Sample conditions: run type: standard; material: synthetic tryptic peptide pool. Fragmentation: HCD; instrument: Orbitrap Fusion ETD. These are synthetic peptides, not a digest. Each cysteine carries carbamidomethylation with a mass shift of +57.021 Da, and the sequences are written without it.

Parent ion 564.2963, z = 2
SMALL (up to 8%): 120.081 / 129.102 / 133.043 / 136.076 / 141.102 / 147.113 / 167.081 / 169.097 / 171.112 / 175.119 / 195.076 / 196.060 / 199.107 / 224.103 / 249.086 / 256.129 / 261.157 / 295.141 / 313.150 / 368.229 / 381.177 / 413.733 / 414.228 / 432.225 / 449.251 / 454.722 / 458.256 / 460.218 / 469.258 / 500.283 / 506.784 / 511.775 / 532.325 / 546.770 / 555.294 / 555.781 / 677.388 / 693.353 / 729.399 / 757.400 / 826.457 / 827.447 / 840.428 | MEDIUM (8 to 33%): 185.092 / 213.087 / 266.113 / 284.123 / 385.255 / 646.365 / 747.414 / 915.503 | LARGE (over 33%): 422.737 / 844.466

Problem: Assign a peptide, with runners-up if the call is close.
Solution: DPAPTNFPLR (99%)

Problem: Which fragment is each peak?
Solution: 175.119 y1; 385.255 y3; 532.325 y4; 646.365 y5; 747.414 y6; 844.466 y7; 422.737 y7²⁺; 915.503 y8; 458.256 y8²⁺; 506.784 y9²⁺; 213.087 b2; 284.123 b3; 381.177 b4; 368.229 y3-NH3; 729.399 y6-H2O; 826.457 y7-H2O; 827.447 y7-NH3; 413.733 y7-H2O²⁺; 414.228 y7-NH3²⁺; 449.251 y8-H2O²⁺; 195.076 b2-H2O; 266.113 b3-H2O; 185.092 a2; 256.129 a3; 555.294 p-H2O²⁺; 555.781 p-NH3²⁺; 141.102 PA-CO internal; 169.097 PA internal; 171.112 PT-CO internal; 199.107 PT internal; 295.141 PTN-H2O internal; 313.150 PTN internal; 460.218 PTNF internal; 120.081 imm F

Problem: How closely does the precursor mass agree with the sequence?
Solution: Theory gives m/z 564.2958; the error is then +0.8 ppm.